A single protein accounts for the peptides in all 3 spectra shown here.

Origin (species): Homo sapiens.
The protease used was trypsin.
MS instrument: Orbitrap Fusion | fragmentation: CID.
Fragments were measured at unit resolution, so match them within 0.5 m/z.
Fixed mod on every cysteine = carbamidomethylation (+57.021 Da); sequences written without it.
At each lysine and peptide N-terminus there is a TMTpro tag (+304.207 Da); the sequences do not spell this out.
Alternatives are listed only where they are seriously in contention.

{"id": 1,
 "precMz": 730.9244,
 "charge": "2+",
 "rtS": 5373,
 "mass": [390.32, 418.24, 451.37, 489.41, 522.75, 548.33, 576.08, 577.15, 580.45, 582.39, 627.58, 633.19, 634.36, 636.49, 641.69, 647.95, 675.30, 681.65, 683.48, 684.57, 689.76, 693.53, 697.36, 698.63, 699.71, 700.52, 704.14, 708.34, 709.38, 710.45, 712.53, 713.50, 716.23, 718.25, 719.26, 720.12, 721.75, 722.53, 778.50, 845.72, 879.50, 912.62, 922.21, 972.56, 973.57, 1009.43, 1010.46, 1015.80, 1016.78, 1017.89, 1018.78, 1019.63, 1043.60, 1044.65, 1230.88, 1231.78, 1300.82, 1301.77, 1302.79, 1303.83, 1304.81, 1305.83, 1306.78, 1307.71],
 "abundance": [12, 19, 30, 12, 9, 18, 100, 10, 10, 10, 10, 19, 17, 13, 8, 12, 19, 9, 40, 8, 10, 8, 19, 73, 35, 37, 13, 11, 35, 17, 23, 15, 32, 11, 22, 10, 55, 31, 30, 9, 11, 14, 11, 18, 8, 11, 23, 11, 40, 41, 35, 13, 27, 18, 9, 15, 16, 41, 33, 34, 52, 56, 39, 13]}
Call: LASSDTMK
Conf.: 95%
Explained peaks: [(390.32, "a(1)"), (418.24, "b(1)"), (451.37, "y(1)"), (489.41, "b(2)"), (548.33, "a(3)"), (582.39, "y(2)"), (683.48, "y(3)"), (684.57, "y(3) M+1"), (721.75, "p-H2O^2"), (778.50, "b(5)"), (879.50, "b(6)"), (972.56, "y(6)"), (973.57, "y(6) M+1"), (1010.46, "b(7)"), (1043.60, "y(7)"), (1044.65, "y(7) M+1")]

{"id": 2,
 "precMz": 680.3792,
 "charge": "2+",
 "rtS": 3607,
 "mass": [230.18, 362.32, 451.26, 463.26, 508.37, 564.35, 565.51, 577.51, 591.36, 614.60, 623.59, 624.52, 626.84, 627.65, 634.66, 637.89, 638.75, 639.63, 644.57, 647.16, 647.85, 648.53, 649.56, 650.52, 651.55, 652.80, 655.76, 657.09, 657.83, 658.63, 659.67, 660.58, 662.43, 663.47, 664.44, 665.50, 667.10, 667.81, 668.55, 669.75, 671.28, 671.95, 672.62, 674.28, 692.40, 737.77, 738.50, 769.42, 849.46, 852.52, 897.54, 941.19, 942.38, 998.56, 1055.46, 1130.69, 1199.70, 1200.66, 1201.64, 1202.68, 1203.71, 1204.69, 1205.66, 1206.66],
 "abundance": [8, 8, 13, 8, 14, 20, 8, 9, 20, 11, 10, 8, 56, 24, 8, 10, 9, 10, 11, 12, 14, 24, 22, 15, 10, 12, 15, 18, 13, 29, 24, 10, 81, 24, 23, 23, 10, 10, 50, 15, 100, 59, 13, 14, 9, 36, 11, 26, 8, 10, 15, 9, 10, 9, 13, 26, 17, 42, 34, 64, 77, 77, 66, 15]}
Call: GTGATCGK
Conf.: 99%
Explained peaks: [(362.32, "b(1)"), (451.26, "y(1)"), (463.26, "b(2)"), (508.37, "y(2)"), (591.36, "b(4)"), (668.55, "y(3)"), (671.28, "p-H2O^2"), (692.40, "b(5)"), (769.42, "y(4)"), (852.52, "b(6)"), (897.54, "y(6)"), (998.56, "y(7)")]

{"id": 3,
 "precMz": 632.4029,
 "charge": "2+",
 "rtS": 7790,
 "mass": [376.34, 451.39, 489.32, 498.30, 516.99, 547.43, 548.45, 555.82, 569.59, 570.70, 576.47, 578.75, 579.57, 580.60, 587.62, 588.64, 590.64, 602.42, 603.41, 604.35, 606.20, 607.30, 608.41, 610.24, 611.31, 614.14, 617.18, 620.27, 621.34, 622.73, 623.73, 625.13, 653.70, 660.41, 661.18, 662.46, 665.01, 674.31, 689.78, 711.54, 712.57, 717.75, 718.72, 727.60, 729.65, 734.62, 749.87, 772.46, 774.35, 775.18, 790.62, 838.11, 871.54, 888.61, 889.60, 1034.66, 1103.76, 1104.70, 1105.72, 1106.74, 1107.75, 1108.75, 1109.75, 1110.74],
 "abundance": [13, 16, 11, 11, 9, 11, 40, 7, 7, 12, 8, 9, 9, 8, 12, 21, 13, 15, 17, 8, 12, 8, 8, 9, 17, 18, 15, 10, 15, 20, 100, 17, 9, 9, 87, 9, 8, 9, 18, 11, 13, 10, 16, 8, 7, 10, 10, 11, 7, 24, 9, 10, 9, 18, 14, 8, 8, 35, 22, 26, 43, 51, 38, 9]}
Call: ALLSTVLSR
Conf.: 99%
Explained peaks: [(376.34, "b(1)"), (489.32, "b(2)"), (602.42, "b(3)"), (623.73, "p-H2O^2"), (662.46, "y(6)"), (772.46, "b(5)-H2O"), (790.62, "b(5)"), (871.54, "b(6)-H2O or y(8)-NH3"), (888.61, "y(8)")]

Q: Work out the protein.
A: BCL-6 corepressor-like protein 1 (BCORL1, Q5H9F3).